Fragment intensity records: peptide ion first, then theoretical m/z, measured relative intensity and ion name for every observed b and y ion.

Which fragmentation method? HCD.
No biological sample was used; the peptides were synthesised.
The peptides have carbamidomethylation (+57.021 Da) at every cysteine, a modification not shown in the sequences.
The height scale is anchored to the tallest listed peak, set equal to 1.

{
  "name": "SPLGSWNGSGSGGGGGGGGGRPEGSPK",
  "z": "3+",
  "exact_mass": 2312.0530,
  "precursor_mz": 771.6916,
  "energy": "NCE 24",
  "peak_mz": [147.113,185.092,244.166,298.176,355.198,388.219,442.230,585.286,613.797,628.309,642.308,685.824,714.335,742.352,757.851,786.362,799.373,843.383,850.380,936.423,963.428,979.939,1008.449,1035.455,1064.991,1083.981],
  "intensity": [0.04,0.22,0.12,0.21,0.19,0.06,0.20,0.06,0.05,0.07,0.16,0.06,0.18,0.12,0.26,0.66,0.06,0.62,0.04,0.47,0.06,0.32,1.00,0.08,0.42,0.04],
  "annotation": ["y1","b2","y2","b3","b4","y4","b5","y14 2+","y15 2+","b6","y16 2+","y17 2+","y18 2+","b7","y19 2+","y20 2+","b8","y21 2+","b21 2+","y22 2+","b23 2+","y23 2+","y24 2+","b25 2+","y25 2+","b26 2+"]
}

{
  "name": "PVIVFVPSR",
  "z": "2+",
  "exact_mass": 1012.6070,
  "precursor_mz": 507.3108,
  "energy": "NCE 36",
  "peak_mz": [175.119,197.128,262.151,310.213,359.204,409.281,458.272,556.349,605.341,704.409,817.493,916.561],
  "intensity": [0.10,0.86,0.01,0.25,0.23,0.03,0.15,0.01,0.60,0.70,1.00,0.21],
  "annotation": ["y1","b2","y2","b3","y3","b4","y4","b5","y5","y6","y7","y8"]
}

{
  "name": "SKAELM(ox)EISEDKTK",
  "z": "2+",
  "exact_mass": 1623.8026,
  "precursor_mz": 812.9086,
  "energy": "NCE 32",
  "peak_mz": [216.134,248.160,287.171,376.255,416.214,491.282,529.298,676.333,705.345,707.357,820.441,949.484,1096.519,1209.603,1249.562,1338.646,1409.683],
  "intensity": [1.00,0.66,0.38,0.58,0.30,0.47,0.40,0.20,0.24,0.75,0.47,0.36,0.44,0.34,0.30,0.23,0.33],
  "annotation": ["b2","y2","b3","y3","b4","y4","b5","b6","y12 2+","y6","y7","y8","y9","y10","b11","y11","y12"]
}

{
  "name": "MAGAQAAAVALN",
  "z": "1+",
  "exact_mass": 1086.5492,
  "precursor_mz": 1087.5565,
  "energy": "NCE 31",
  "peak_mz": [133.061,203.085,246.145,260.106,317.182,331.143,459.202,530.239,601.276,672.313,771.382,842.419],
  "intensity": [0.05,0.08,0.08,0.09,0.06,0.22,0.33,0.50,0.72,1.00,0.75,0.37],
  "annotation": ["y1","b2","y2","b3","y3","b4","b5","b6","b7","b8","b9","b10"]
}

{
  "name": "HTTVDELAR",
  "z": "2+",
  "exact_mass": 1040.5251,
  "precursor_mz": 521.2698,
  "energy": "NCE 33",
  "peak_mz": [175.119,239.114,246.156,340.162,359.240,439.230,488.283,554.257,603.310,683.299,702.378,796.384,803.426,867.421,904.473],
  "intensity": [0.35,0.60,0.04,0.02,0.14,0.03,0.44,0.05,0.20,0.04,0.22,0.01,1.00,0.01,0.93],
  "annotation": ["y1","b2","y2","b3","y3","b4","y4","b5","y5","b6","y6","b7","y7","b8","y8"]
}

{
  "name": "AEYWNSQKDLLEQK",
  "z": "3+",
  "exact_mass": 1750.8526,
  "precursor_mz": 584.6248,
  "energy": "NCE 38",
  "peak_mz": [147.113,201.087,259.153,275.171,364.150,404.214,437.256,501.285,517.298,544.801,550.230,601.822,630.382,694.862,745.409,776.394,873.504,1001.563,1088.595,1202.638,1388.717],
  "intensity": [0.48,1.00,0.07,0.39,0.06,0.24,0.04,0.02,0.27,0.11,0.02,0.18,0.22,0.14,0.29,0.10,0.20,0.05,0.16,0.19,0.02],
  "annotation": ["y1","b2","y4 2+","y2","b3","y3","y7 2+","y8 2+","y4","y9 2+","b4","y10 2+","y5","y11 2+","y6","y12 2+","y7","y8","y9","y10","y11"]
}